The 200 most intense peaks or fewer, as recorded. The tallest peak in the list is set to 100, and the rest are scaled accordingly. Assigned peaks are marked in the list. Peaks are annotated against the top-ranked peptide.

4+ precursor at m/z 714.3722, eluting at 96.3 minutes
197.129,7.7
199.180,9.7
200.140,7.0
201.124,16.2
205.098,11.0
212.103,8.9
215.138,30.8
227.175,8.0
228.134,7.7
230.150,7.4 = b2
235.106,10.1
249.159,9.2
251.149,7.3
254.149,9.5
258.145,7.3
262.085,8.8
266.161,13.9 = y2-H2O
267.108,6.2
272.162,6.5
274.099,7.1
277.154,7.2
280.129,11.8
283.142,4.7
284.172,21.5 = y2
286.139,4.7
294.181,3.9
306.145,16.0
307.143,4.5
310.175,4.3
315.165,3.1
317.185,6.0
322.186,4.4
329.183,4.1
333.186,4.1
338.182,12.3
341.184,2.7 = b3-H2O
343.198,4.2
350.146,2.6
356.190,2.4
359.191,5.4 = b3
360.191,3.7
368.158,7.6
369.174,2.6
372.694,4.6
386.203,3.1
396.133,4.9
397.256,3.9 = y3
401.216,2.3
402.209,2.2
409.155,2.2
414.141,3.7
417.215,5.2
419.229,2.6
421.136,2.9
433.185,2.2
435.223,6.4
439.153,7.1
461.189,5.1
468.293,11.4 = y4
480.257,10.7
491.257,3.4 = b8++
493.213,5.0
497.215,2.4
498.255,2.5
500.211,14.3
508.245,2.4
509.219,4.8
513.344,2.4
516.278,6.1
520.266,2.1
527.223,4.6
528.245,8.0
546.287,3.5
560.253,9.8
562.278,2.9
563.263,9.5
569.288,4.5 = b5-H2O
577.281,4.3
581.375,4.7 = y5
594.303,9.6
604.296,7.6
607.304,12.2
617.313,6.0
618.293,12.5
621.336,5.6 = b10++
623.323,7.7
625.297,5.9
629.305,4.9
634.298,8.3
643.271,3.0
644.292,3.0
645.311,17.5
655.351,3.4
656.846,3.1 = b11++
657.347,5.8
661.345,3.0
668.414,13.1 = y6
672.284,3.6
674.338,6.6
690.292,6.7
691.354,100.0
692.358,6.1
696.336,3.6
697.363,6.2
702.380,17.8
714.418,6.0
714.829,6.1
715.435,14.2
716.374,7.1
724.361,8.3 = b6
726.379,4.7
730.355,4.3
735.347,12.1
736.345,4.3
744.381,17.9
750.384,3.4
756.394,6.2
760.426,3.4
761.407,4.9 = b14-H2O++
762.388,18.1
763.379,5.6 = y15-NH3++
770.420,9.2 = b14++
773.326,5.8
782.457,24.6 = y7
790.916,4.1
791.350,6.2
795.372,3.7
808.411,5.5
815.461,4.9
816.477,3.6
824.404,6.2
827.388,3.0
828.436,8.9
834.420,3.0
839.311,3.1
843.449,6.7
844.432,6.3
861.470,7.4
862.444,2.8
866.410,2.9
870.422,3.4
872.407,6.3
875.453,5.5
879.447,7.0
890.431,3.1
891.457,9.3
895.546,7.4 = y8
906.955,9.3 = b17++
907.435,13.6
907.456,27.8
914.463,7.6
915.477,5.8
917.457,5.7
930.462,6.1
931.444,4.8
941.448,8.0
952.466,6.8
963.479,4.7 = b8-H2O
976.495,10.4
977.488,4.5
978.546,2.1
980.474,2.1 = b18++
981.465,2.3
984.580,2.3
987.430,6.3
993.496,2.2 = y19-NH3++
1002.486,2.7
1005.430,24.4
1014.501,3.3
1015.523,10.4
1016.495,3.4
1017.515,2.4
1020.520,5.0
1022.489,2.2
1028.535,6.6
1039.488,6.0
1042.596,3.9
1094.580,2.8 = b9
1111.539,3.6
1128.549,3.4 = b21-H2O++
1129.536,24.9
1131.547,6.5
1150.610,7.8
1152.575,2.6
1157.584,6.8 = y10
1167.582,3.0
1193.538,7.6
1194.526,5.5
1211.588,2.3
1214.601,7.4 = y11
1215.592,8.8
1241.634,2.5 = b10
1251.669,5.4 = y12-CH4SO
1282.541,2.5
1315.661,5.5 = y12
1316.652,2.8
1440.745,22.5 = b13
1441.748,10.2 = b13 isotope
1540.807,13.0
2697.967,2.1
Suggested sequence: TKEEVHKELFAAGVTGDM(ox)LNSLALHK (prob. 0.99)
Modified residues: oxidation on M18
Elemental formula: C125H204N34O40S
Error: -3.4 ppm
Share of listed intensity explained: 17%
Cleavages seen: 19 of 25
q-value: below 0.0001
From protein: Glucose-6-phosphate isomerase (G4VPH5)
Protein's organism: Schistosoma mansoni
Measured neutral mass: 2853.460 Da
Stretches of unproven order: T1-K2, E4-H6, K7-E8, A12-G13, H25-K26

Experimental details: The sample was taken from Schistosoma mansoni. Experimental condition: material: male head; time: adult, 45 days after mouse infection; sex: male. The digesting enzyme was trypsin.